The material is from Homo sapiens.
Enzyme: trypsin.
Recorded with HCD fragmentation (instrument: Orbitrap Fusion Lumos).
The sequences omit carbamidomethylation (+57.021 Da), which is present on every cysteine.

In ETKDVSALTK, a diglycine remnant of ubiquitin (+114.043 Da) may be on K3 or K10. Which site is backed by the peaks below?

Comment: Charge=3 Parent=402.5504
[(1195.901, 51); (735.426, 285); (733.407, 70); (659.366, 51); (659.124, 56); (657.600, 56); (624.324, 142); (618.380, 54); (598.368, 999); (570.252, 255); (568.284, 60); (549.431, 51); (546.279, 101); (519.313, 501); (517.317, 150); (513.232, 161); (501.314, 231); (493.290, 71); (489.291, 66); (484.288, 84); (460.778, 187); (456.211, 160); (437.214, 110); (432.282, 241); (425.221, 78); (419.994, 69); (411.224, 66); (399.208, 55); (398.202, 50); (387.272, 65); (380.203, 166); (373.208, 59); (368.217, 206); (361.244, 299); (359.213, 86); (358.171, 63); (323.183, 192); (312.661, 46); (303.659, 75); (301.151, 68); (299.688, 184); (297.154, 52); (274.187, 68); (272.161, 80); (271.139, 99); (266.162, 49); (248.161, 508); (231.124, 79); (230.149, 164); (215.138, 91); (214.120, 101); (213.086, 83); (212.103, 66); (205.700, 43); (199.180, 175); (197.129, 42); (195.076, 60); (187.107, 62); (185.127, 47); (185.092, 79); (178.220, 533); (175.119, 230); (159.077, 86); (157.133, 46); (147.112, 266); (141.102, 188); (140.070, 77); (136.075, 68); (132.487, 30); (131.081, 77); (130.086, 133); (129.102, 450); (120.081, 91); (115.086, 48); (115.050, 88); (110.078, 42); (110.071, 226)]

The signal assigned to y(2)+ at 248.161, y(3)+ at 361.244 and y(5)+ at 519.313 is compatible with K3 and not with K10. ETK(+114.04)DVSALTK, modified at K3.

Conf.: 99%
Peak assignments:
147.11,y(1)+
248.16,y(2)+
361.24,y(3)+
432.28,y(4)+
519.31,y(5)+
618.38,y(6)+
733.41,y(7)+
129.10,y(1)-H2O+
130.09,y(1)-NH3+
230.15,y(2)-H2O+
213.09,b(2)-H2O+
456.21,b(3)-NH3+
570.25,b(4)-H2O+
272.16,int(SAL)
373.21,int(SALT)